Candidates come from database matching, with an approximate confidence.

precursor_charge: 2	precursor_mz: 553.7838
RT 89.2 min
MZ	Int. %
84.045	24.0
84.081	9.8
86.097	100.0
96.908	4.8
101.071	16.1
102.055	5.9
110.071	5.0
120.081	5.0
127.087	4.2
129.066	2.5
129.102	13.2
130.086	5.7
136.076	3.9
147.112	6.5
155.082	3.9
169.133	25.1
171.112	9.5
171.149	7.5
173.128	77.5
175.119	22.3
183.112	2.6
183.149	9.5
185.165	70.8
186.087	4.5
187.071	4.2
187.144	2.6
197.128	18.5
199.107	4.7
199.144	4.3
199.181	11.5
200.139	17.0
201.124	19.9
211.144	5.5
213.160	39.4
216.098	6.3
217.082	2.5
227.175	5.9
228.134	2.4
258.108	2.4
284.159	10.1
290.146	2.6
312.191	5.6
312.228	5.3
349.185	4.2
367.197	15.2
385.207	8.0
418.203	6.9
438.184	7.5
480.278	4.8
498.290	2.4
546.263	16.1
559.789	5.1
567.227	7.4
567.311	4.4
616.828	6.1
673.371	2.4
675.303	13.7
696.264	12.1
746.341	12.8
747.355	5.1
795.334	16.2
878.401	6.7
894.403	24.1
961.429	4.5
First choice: VIVVEEC(cam)MK 99%
Theoretical neutral mass: 1105.5512 Da
Precursor mass error: +1.7 ppm
Explained intensity: 44%
Measured neutral mass: 1105.553 Da
Order not fixed by the main ion series: V1-I2, C7-M8
Peak annotations:
y1+	147.112
y3+	438.184
y4+	567.227
y5+	696.264
y6+	795.334
y7+	894.403
b2+	213.160
b3+	312.228
y1-H2O+	129.102
y1-NH3+	130.086
a2+	185.165
immonium E-H2O	84.045
immonium K-NH3	84.081
immonium L/I	86.097
immonium E	102.055
Probable second peptide in the scan: TVPVSTISQAEQQDR [z=3] - y1+ 175.119, b2+ 201.124, y2+ 290.146, y3+ 418.203, y4+ 546.263, y5+ 675.303, y6+ 746.341, y8+ 961.429

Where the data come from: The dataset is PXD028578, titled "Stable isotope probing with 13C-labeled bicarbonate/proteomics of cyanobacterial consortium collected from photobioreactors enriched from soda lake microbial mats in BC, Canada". Sample details: organism: cyanobacterial consortium (Candidatus Phormidium alkaliphilum with heterotrophic bacteria); material: cell pellet; treatment: 13C-bicarbonate (2% 13C); setting: stirred photobioreactor, 16:8 h light:dark. Digestion was done with trypsin. Fragmentation by HCD; spectra measured on Q Exactive.